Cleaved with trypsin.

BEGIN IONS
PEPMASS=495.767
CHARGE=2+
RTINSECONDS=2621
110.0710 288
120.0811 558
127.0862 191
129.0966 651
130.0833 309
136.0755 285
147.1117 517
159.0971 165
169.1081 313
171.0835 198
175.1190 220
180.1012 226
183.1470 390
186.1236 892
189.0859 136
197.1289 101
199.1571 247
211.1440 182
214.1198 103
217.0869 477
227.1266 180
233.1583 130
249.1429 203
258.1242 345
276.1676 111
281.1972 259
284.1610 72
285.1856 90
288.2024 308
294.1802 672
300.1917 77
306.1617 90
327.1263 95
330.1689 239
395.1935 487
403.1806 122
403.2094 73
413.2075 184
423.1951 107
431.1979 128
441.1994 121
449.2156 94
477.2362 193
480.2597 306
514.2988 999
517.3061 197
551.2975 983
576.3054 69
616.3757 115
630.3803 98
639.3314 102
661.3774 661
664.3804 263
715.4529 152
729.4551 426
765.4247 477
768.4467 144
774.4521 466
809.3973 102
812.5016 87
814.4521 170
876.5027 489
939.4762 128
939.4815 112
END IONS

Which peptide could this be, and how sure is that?
TDLFPEIR (0.99)

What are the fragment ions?
175.1190 is y1 | 288.2024 is y2 | 514.2988 is y4 | 661.3774 is y5 | 774.4521 is y6 | 330.1689 is b3 | 477.2362 is b4 | 249.1429 is y4-NH3 2+ | 189.0859 is a2 | 120.0811 is imm. F